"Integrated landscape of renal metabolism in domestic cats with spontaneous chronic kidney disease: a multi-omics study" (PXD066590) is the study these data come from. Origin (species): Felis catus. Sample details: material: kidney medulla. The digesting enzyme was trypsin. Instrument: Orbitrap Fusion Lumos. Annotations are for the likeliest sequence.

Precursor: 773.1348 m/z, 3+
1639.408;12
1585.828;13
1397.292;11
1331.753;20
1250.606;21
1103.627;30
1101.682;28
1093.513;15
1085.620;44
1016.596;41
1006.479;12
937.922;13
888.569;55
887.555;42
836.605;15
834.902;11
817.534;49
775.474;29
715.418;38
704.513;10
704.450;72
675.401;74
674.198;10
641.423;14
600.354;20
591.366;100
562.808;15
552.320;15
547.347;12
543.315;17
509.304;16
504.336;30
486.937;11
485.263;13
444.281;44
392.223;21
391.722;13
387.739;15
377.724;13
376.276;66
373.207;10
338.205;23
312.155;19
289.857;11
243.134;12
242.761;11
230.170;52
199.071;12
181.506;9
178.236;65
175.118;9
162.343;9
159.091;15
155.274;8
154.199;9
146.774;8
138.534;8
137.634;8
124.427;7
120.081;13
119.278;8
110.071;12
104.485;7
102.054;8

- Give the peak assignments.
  [(591.37, "y3"), (675.40, "b4"), (704.45, "y4"), (376.28, "y1"), (888.57, "y6"), (230.17, "tag ion"), (817.53, "y5"), (1085.62, "b8-H2O"), (887.56, "b6"), (1016.60, "b7"), (1103.63, "b8"), (504.34, "y2"), (1101.68, "y8"), (120.08, "F immonium"), (243.13, "int. LE"), (547.35, "b3"), (102.05, "E immonium")]

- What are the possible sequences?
  [TMT6plex]-FGLQVLESINVAILSQK[TMT6plex]
Assignment confidence: 99%

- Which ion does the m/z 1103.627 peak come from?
  The signal at m/z 1103.627 is annotated b8: the first 8 residues (FGLQVLES), charge 1+.

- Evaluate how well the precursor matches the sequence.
  The error is +0.1 ppm, given a calculated m/z of 773.1347.

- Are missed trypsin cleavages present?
  No missed cleavages.